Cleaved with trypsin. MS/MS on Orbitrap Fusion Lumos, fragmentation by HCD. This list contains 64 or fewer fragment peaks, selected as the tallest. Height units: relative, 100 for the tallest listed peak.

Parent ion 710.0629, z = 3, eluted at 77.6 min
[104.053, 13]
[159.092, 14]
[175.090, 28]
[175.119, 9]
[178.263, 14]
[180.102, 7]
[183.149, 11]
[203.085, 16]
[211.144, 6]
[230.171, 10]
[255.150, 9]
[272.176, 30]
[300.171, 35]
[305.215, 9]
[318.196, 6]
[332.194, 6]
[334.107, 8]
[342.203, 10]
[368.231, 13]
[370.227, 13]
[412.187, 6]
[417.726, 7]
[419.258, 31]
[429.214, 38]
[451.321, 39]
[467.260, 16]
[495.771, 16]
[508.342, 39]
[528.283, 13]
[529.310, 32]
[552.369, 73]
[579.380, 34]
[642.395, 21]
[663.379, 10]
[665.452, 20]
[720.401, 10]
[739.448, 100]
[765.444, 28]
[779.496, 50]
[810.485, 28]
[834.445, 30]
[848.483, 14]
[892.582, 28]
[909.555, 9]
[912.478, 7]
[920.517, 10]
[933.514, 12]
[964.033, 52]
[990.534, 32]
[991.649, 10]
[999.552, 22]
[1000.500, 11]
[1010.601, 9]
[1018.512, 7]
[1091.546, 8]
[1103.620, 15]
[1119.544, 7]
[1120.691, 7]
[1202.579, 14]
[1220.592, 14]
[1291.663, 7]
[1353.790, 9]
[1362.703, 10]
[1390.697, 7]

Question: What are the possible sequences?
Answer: (tmtpro)-NPFGNVGLLM(ox)GEAGK(tmtpro)
Posterior probability: 0.99

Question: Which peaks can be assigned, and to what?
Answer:
104.053 imm M
305.215 cleaved tag
334.107 int(M(ox)GE)
419.258 b1
451.321 y1
508.342 y2
579.380 y3
663.379 b3
720.401 b4
765.444 y5
834.445 b5
848.483 y6-64
912.478 y6
933.514 b6
990.534 b7
1103.620 b8

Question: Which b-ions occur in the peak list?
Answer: b1, b3, b4, b5, b6, b7 and b8.

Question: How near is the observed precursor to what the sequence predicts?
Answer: The m/z should be 710.0621 in theory, so the error is +1.2 ppm.

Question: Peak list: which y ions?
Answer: y1, y2, y3, y5 and y6.